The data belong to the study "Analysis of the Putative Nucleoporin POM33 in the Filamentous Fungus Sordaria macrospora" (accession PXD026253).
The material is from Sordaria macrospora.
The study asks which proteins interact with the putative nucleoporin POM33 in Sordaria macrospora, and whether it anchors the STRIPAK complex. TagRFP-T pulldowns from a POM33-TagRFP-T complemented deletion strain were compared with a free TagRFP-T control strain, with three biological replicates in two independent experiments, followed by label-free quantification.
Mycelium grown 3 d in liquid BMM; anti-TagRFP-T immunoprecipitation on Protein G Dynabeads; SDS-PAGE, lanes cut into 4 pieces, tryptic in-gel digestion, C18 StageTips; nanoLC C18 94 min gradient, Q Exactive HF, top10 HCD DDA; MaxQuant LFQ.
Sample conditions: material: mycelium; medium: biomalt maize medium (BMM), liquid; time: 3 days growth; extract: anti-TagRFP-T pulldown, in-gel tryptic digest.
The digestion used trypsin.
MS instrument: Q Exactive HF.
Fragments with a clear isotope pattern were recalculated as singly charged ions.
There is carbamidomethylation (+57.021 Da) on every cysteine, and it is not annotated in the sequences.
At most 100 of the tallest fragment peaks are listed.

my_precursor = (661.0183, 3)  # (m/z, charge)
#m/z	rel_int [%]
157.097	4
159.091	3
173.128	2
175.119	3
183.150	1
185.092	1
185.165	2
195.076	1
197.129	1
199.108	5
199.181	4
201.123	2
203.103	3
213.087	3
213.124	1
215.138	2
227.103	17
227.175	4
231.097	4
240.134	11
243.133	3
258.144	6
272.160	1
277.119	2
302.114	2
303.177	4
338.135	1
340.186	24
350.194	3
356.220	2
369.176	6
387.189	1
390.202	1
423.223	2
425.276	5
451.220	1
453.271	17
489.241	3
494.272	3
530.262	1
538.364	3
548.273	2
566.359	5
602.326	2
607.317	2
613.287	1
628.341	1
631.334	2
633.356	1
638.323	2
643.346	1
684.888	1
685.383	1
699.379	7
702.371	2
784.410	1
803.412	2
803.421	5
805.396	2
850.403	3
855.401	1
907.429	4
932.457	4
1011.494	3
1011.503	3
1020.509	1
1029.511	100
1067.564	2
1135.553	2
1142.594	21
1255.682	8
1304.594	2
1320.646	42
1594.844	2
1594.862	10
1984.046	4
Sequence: GVTEPEIIIPETAHTAFR (0.99)
Modified residues: none
Molecular formula: C89H141N23O28
Monoisotopic mass: 1980.0316 Da
Precursor mass error: +0.7 ppm
Backbone bonds with an ion: 13 of 17
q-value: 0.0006
Protein match: sphinganine-1-phosphate aldolase (SMACR_06752, A0A8S8ZTF6)
Precursor neutral mass: 1980.033 Da
Explained peaks: 157.097 is b2+; 173.128 is int(VT-CO); 175.119 is y1+; 199.108 is int(EP-CO); 199.181 is int(II-CO); 201.123 is int(VT); 203.103 is int(TE-CO); 213.087 is int(TE-H2O); 215.138 is int(EI-CO); 227.103 is int(EP); 227.175 is int(II); 231.097 is int(TE); 240.134 is b3-H2O+; 243.133 is int(EI); 258.144 is b3+; 340.186 is int(PEI); 356.220 is int(EII); 369.176 is b4-H2O+; 387.189 is b4+; 453.271 is int(PEII); 494.272 is y4+; 566.359 is int(PEIII); 613.287 is b6+; 628.341 is y11++; 631.334 is y5+; 684.888 is y12++; 702.371 is y6+; 803.412 is y7+; 932.457 is y8+; 1011.503 is y9-H2O+; 1029.511 is y9+; 1142.594 is y10+; 1255.682 is y11+; 1594.862 is y14+